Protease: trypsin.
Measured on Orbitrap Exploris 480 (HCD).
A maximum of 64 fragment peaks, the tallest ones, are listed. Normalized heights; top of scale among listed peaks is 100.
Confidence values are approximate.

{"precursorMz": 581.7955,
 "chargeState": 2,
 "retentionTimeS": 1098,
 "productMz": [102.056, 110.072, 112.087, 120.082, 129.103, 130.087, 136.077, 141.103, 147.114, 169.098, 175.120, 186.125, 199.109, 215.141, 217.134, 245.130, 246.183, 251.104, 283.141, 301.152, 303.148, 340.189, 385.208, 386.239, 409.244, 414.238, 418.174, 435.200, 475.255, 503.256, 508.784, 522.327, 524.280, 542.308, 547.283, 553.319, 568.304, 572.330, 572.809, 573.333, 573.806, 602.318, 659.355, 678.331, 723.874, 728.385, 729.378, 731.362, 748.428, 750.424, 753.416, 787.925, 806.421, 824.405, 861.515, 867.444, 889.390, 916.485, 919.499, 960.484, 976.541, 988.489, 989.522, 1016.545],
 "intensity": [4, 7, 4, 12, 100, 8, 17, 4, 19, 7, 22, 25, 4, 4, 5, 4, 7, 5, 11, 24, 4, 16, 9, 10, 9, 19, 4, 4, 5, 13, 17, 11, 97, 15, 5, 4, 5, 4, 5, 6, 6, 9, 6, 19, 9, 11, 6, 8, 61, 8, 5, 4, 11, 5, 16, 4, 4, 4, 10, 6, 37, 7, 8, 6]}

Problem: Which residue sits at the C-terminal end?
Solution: That is arginine (R).

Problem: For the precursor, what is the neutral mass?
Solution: Computed: 1161.576 Da. Method: (m/z − 1.00728) × 2.

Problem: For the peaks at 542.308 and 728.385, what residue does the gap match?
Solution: The spacing comes out at 186.077. That corresponds to tryptophan (W), residue mass 186.079.

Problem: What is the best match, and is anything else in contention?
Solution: DYRWPGNVR, probability 0.98

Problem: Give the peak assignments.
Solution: 112.087 -> R-NH3 immonium; 136.077 -> Y immonium; 175.120 -> y(1); 251.104 -> a(2); 418.174 -> b(3)-NH3; 435.200 -> b(3); 524.280 -> y(8)++; 542.308 -> y(5); 728.385 -> y(6); 889.390 -> b(7)
Apparently also in the isolation window: GKDLPELYVK (2+), giving 147.114 -> y(1); 186.125 -> b(2); 246.183 -> y(2); 301.152 -> b(3); 409.244 -> y(3); 414.238 -> b(4); 522.327 -> y(4); 748.428 -> y(6); 753.416 -> b(7); 861.515 -> y(7); 916.485 -> b(8); 976.541 -> y(8)